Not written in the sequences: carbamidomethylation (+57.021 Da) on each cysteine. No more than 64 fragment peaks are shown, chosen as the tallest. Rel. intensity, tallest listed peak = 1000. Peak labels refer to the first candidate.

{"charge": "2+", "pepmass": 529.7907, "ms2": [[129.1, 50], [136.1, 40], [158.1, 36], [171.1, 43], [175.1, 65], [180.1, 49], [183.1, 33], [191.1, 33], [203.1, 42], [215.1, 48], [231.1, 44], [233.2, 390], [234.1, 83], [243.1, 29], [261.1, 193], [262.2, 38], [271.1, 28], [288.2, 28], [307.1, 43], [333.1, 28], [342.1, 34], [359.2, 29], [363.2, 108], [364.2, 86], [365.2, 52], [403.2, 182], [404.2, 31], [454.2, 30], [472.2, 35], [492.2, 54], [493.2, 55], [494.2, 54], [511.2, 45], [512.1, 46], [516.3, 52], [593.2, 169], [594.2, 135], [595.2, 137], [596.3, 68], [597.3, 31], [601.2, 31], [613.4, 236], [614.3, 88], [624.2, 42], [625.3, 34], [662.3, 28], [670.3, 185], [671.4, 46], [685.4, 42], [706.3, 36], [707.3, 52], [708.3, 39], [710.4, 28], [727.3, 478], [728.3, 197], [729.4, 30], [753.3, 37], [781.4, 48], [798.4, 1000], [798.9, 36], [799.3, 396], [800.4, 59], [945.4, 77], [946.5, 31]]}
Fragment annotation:
158.1 → y1-NH3
175.1 → y1
215.1 → y2-NH3
233.2 → a2
243.1 → b2-H2O
261.1 → b2
307.1 → y6++
403.2 → y4
404.2 → y4 isotope
516.3 → y5
613.4 → y6
614.3 → y6 isotope
670.3 → y7
671.4 → y7 isotope
685.4 → a8
710.4 → y8-NH3
727.3 → y8
728.3 → y8 isotope
781.4 → y9-NH3
798.4 → y9
945.4 → y10
946.5 → y10 isotope
Interpretation: LFAGGPIGNGR [99%]
Calculated mass: 1057.5669 Da; Precursor mass error: -0.0 ppm; Cleavages seen: 8 of 10; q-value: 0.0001; Source protein: NAD-dependent epimerase/dehydratase (Tery_3948, Q10XP8); Protein's organism: Trichodesmium erythraeum; Measured neutral mass: 1057.567 Da

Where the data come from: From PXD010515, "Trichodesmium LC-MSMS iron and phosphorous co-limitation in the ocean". Sample organism: Trichodesmium erythraeum IMS101. The sample: strain: IMS101. Protease for the digest: trypsin. The instrument in this experiment was Orbitrap Fusion. Low-resolution MS/MS; allow 0.5 m/z on fragment masses.